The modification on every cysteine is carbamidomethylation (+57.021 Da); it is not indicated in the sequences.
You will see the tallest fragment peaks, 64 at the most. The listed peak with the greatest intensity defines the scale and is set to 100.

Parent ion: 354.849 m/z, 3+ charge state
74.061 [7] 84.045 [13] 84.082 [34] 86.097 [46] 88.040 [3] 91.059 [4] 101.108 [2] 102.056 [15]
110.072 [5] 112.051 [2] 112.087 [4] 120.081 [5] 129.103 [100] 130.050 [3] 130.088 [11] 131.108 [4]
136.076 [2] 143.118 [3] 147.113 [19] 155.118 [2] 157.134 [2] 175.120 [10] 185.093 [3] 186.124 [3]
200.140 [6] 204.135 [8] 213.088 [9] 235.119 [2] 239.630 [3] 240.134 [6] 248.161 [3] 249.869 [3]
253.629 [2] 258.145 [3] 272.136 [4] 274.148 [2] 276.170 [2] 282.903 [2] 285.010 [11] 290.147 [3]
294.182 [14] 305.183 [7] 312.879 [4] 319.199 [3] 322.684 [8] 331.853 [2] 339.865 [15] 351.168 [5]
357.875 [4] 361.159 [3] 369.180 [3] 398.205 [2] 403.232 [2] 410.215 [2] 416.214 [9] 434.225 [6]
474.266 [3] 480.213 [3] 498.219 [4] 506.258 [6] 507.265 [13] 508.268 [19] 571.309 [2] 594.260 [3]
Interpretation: EKEELETGK
Confidence: 99%
Modified residues: none
Calculated mass: 1061.5241 Da
Intensity explained: 58%
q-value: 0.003
Protein match: Eukaryotic translation initiation factor 5B (EIF5B, O60841)
Position in protein: 255-263
Species: Homo sapiens
Precursor neutral mass: 1061.525 Da
Assigned peaks: y1 2+ 74.061, imm E-H2O 84.045, imm K-NH3 84.082, imm L/I 86.097, imm K 101.108, a1 102.056, y1-H2O 129.103, y1-NH3 130.088, y1 147.113, b3-H2O 2+ 185.093, y2-H2O 186.124, y2 204.135, b2-H2O 240.134, b2 258.145, y3 305.183, b3-H2O 369.180, y4-H2O 416.214, y4 434.225, b4-H2O 498.219

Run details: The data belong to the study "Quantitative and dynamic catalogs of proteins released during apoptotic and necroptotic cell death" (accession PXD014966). The sample derives from Homo sapiens. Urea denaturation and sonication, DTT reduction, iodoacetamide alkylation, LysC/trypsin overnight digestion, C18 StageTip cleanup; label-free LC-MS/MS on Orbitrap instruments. Proteins were cut into peptides with trypsin. Ion dissociation was performed by HCD.